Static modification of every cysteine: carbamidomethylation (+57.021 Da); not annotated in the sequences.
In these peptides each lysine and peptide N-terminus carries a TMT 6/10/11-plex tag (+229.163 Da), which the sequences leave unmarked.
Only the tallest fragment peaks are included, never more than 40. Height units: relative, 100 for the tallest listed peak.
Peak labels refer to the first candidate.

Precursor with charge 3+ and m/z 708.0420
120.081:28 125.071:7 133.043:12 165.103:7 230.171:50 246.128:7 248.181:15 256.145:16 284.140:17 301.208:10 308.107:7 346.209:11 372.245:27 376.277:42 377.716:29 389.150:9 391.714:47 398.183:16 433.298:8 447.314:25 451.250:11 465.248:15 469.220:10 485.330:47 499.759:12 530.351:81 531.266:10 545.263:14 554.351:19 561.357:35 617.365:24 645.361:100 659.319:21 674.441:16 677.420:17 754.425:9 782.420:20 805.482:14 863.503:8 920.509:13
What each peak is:
376.277: y1
447.314: y2
561.357: y3
674.441: y4
805.482: y5
920.509: y6
301.208: b1
372.245: b2
485.330: b3
645.361: b4
782.420: b5
391.714: b5(2+)
465.248: b6(2+)
545.263: b7(2+)
659.319: b9(2+)
617.365: a4
754.425: a5
308.107: int. FC
389.150: int. CID
120.081: imm F
133.043: imm C(cam)
230.171: intact tag
Peptide: AALCHFCIDMLNAK
Chance of being right: 99%
Next best: n/a
Modified residues: only the fixed ones
Chemical formula: C87[13C]8H154N22[15N]2O24S3
Error: +4.8 ppm
Explained intensity: 66%
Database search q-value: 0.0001
Protein's organism: Mus musculus

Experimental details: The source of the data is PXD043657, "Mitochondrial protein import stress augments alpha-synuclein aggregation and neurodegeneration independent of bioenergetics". The biological source of the sample is Mus musculus. Recorded for this sample: material: spinal cord, Triton X-100 insoluble fraction; extract: 0.5% Triton X-100 insoluble fraction. Proteolysis was carried out with trypsin. The instrument was Orbitrap Fusion Lumos.